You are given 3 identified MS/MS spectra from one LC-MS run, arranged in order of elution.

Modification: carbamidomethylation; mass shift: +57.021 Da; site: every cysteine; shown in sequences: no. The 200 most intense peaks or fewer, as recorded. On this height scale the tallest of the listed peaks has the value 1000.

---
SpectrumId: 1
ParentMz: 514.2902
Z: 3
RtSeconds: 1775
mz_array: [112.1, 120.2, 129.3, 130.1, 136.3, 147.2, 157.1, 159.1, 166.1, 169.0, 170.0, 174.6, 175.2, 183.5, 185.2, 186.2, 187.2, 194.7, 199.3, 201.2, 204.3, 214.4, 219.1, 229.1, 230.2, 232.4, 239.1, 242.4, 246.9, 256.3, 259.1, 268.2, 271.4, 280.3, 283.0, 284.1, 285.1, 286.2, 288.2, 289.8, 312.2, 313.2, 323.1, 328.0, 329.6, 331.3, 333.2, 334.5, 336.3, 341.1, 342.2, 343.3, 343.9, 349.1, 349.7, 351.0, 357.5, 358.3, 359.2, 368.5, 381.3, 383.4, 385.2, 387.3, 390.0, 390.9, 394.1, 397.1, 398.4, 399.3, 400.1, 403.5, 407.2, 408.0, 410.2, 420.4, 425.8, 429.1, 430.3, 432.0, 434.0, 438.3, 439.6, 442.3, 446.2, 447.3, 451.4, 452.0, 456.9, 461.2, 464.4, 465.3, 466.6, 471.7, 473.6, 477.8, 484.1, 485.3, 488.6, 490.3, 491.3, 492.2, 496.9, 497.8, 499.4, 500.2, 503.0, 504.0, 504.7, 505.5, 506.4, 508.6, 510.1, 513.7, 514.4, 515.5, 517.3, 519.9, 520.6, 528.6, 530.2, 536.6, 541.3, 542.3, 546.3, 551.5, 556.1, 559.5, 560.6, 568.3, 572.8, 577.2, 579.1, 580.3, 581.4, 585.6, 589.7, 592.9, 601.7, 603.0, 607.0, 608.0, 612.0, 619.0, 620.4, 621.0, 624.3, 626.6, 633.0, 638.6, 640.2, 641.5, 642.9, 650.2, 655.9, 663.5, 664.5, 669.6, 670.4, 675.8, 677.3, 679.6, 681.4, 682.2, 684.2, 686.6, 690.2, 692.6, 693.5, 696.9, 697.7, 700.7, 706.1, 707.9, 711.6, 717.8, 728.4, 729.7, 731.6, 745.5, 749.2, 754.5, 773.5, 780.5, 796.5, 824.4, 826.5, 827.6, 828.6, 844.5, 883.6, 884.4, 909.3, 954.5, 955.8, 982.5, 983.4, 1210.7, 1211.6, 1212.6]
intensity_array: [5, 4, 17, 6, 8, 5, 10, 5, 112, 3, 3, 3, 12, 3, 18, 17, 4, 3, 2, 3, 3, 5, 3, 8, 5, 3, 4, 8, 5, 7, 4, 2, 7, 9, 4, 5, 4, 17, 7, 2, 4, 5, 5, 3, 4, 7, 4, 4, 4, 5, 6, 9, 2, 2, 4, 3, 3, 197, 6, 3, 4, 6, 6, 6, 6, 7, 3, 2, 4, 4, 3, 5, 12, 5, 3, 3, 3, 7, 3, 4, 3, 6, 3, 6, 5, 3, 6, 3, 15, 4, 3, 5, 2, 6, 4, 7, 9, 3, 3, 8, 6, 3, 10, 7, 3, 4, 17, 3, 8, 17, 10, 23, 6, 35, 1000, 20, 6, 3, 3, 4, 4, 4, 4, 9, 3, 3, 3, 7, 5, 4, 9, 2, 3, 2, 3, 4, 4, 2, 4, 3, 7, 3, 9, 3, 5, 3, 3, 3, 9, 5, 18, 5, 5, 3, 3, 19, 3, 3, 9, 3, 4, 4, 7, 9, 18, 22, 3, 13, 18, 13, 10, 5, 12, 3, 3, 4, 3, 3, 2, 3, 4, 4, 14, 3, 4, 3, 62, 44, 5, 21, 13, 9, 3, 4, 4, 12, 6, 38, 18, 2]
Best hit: IQRLEADGVIDRR 0.99
Modified residues: none; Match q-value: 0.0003; Organism: Methylorubrum extorquens
Assignments: 358.3 = y(6)^2 | 166.1 = y(2)^2 | 826.5 = b(7) | 1210.7 = b(11) | 508.6 = precursor-H2O^3 | 684.2 = b(12)^2 | 693.5 = b(6)-H2O | 1211.6 = b(11) isotope | 982.5 = b(9) | 175.2 = y(1) | 331.3 = y(2) | 983.4 = b(9) isotope | 446.2 = y(3) | 398.4 = b(3)

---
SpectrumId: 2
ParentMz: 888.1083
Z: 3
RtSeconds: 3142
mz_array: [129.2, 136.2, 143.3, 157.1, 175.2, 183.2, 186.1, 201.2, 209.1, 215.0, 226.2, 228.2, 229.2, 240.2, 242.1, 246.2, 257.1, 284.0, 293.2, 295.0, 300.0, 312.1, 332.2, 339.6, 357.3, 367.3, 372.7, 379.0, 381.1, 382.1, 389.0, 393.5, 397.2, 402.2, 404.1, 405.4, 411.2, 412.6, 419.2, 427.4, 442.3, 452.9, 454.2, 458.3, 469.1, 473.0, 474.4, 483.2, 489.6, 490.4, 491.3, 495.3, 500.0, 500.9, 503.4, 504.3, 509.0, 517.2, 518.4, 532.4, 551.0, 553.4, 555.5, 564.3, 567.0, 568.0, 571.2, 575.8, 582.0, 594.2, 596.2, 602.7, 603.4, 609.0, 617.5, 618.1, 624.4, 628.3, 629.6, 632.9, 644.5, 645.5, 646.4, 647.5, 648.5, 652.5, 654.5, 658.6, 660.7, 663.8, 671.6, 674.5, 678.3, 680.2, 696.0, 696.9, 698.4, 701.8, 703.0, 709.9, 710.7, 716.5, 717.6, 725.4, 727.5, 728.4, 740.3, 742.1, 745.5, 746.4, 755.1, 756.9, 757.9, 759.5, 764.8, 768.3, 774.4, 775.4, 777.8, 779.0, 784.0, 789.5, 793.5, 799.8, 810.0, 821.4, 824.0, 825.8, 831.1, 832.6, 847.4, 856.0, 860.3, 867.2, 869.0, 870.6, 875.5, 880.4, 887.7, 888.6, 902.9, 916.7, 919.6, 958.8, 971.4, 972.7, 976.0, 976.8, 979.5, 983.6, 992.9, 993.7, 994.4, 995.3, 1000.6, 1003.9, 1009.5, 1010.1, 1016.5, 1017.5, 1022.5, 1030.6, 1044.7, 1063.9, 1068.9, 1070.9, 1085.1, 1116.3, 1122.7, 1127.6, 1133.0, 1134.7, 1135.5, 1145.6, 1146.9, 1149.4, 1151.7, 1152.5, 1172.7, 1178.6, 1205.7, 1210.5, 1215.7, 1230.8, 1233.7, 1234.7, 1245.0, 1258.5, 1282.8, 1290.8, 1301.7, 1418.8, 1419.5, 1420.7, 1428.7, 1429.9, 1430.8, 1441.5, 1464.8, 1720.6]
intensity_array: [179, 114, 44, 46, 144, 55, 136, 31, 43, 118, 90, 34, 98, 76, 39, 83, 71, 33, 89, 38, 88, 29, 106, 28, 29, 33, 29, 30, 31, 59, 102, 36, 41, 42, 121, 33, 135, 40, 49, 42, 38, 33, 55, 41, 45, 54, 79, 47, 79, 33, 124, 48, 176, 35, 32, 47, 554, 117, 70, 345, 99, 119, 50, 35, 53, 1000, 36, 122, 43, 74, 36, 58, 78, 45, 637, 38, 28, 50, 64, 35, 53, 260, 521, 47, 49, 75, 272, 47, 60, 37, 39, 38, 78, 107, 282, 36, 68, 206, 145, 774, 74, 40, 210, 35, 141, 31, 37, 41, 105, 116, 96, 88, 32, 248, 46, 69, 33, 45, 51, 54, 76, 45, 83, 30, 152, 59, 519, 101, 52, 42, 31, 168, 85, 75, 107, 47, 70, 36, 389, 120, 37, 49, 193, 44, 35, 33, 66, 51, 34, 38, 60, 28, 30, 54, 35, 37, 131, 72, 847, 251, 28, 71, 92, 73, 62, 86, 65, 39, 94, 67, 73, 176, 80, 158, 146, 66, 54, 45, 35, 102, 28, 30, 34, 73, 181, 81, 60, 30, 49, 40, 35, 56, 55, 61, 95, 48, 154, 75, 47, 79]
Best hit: AMYAAHPHLAAVGQVEPSDAAATLDR 0.99
Modified residues: none; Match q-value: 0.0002
Assignments: 568.0 = b(11)^2 | 1016.5 = y(10) | 709.9 = b(14)^2 | 617.5 = b(12)^2 | 509.0 = y(10)^2 | 646.4 = y(6) | 824.0 = b(16)^2 | 532.4 = b(10)^2 | 645.5 = b(6) | 1017.5 = y(10) isotope | 759.5 = b(15)^2 | 717.6 = y(7) | 919.6 = y(9) | 1233.7 = b(12) | 1134.7 = b(11) | 1145.6 = y(11) | 175.2 = y(1) | 1009.5 = b(20)^2 or y(20)^2 | 136.2 = immonium Y | 1044.7 = b(21)^2 | 1234.7 = b(12) isotope | 1135.5 = b(11) isotope | 1418.8 = b(14) | 647.5 = y(6) isotope | 504.3 = y(4) | 832.6 = y(8) | 1290.8 = b(13)

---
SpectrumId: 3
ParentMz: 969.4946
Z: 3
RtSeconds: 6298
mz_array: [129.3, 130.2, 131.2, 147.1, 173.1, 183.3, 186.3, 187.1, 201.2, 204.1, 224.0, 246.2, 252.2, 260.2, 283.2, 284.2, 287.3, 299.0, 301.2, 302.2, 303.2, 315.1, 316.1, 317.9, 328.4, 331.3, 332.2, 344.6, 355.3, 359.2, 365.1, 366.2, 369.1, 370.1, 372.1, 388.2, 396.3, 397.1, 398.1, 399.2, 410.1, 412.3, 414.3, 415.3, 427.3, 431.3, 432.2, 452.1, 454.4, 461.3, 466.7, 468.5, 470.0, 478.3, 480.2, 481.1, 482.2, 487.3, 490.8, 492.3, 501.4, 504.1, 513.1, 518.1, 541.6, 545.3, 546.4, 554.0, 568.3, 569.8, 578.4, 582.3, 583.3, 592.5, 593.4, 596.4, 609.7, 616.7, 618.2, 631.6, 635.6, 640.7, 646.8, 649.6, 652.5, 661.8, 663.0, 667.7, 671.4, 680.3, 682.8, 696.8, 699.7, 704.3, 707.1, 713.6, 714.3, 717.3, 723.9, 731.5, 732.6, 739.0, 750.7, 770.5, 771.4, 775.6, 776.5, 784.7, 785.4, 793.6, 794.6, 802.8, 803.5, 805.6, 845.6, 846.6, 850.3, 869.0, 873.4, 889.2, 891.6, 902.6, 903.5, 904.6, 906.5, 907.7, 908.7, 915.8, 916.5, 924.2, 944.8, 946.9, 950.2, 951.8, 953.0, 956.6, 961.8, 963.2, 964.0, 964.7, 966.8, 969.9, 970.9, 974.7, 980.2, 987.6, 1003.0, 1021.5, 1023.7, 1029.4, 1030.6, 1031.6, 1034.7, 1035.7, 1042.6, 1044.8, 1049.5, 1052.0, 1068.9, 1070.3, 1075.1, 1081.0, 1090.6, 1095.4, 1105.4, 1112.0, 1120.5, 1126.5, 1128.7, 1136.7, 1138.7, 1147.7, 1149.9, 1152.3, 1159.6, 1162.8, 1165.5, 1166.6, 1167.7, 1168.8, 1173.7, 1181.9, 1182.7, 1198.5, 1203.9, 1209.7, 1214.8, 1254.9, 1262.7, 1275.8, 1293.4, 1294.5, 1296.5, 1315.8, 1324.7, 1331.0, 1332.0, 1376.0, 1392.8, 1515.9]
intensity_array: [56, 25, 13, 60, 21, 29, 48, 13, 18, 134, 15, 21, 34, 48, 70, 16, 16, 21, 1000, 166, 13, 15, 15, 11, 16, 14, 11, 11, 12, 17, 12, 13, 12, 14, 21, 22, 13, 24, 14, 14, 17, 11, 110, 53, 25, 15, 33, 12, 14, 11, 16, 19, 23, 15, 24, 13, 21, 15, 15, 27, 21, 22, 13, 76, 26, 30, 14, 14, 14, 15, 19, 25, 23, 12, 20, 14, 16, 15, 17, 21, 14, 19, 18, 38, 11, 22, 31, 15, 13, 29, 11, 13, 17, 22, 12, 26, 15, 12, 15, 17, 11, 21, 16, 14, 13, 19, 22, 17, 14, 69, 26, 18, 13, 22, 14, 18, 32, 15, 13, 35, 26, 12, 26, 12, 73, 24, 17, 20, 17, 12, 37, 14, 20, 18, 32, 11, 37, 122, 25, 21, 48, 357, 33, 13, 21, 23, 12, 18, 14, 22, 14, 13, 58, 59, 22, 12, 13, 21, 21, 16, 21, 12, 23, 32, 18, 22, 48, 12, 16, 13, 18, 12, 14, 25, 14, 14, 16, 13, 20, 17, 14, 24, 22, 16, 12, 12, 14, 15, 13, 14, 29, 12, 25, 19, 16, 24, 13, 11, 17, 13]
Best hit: GGHIDLSILGAMQVAQNGDLANWMIPGK 0.99
Modified residues: none; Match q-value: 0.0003
Assignments: 301.2 = y(3) | 204.1 = y(2) | 414.3 = y(4) | 906.5 = b(9) | 283.2 = y(3)-H2O | 147.1 = y(1) | 1034.7 = b(11) | 252.2 = b(3) | 545.3 = y(5) | 680.3 = b(7) | 907.7 = b(9) isotope | 480.2 = b(5) | 593.4 = b(6) | 546.4 = y(5) isotope

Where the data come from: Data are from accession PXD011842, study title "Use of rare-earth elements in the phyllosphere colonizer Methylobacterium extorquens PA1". The sample is from Methylorubrum extorquens PA1. Recorded for this sample: strain: PA1; material: bacterial cells. Digestion: trypsin. Instrument: Orbitrap Fusion, HCD. MS2 resolution: low (0.5 m/z tolerance).